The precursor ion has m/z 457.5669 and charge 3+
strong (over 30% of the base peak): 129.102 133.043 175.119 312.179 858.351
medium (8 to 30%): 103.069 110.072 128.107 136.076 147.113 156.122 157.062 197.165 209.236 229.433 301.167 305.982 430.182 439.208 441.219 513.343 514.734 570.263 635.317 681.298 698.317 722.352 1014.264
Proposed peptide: KITGLC[Carbamidomethyl]QEEHR
Match probability: 0.99
Elemental formula: C56H95N19O19S; Error: +1.2 ppm; Matched intensity: 48%; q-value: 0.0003; Taxon: Homo sapiens; Neutral mass: 1369.679 Da; Order taken from the database: K1-T3, G4-L5
Fragment assignments: {"175.119": "y1", "312.179": "y2", "441.219": "y3", "570.263": "y4", "698.317": "y5", "858.351": "y6", "514.734": "y8++", "513.343": "b5", "681.298": "y5-NH3", "110.072": "imm. H", "133.043": "imm. C(cam)"}

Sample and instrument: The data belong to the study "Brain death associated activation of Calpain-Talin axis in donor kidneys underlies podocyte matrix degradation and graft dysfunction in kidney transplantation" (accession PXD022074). The sample material stems from Homo sapiens. Experimental condition: run type: fraction series; material: kidney cortex biopsy, pooled; fraction: gel slice 20. Proteins were subjected to digestion with trypsin. The data come from Q Exactive HF.